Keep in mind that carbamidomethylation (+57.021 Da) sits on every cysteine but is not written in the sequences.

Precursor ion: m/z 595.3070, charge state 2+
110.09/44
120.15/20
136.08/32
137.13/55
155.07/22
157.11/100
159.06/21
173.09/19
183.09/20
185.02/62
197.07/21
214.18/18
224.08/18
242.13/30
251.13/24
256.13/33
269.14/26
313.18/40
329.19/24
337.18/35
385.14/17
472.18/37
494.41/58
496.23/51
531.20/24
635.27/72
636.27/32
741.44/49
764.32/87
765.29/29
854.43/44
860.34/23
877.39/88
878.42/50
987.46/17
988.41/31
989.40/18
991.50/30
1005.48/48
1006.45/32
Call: AIQLEYSEAR[Label:13C(6)15N(4)]
Match probability: 99%
Alternatives: none found
PTMs: a heavy SILAC label on R10
Theoretical neutral mass: 1188.6014 Da
Error: -1.7 ppm
Intensity explained: 55%
Backbone bonds with an ion: 7 of 9
Source protein: 26S proteasome non-ATPase regulatory subunit 3 (PSMD3, O43242)
Residues: 297-306
Annotation:
157.11	a2+
877.39	y7+
764.32	y6+
635.27	y5+
185.02	y1+ or b2+
878.42	y7+ iso1
1005.48	y8+
313.18	b3+
472.18	y4+
256.13	y2+
1006.45	y8+ iso1
136.08	imm. Y
636.27	y5+ iso1
988.41	b9-NH3+ or y8-NH3+
765.29	y6+ iso1
860.34	y7-NH3+
987.46	b9-H2O+ or y8-H2O+
385.14	y3+

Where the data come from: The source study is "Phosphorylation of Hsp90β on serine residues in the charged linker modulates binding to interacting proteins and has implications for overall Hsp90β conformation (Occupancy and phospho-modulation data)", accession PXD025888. Biological source: Homo sapiens. Measured on Orbitrap Fusion. MS2 resolution: low (0.5 m/z tolerance).